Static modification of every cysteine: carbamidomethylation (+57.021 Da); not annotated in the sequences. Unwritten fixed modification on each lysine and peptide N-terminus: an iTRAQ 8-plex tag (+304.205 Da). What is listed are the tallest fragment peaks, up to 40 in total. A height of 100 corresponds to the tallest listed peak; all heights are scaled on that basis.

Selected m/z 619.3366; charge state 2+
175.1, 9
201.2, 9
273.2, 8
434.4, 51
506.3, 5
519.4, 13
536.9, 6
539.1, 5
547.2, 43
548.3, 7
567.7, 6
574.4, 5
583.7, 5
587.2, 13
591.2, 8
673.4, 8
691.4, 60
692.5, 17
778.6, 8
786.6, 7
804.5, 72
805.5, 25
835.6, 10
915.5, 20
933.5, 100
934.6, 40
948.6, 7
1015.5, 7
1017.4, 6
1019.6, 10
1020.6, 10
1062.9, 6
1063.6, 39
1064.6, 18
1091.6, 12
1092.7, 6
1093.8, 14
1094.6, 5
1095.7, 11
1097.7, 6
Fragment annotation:
* 175.1 = y1 +R
* 547.2 = y5
* 691.4 = y7 +SG
* 804.5 = y8 +L
* 434.4 = b1 +E
* 778.6 = b5
* 835.6 = b6 +G
* 948.6 = b7 +L
* 1063.6 = b8 +D
* 273.2 = y2-NH3
* 587.2 = y6-NH3
* 786.6 = y8-H2O
* 519.4 = a2
* 673.4 = b4-H2O or y7-H2O
* 548.3 = y5 M+1
* 692.5 = y7 M+1
* 805.5 = y8 M+1
* 1064.6 = b8 M+1
Call: ELSGSGLDR, probability 0.99
Modifications: only the fixed ones
Chemical formula: C44[13C]7H88N15[15N]O19
Calculated mass: 1236.6617 Da
Precursor error: -2.5 ppm
Share of listed intensity explained: 58%
Bonds covered: 7 of 8
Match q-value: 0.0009
Order taken from the database: S3-G4

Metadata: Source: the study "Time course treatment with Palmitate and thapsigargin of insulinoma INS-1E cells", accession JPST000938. Source species: Rattus rattus. Conditions of this sample: material: INS-1E insulinoma cells; strain: INS-1E. The peptides come from proteins digested with trypsin. MS instrument: LTQ Orbitrap Velos | fragmentation: CID. Fragment masses are of low resolution, good to about 0.5 m/z.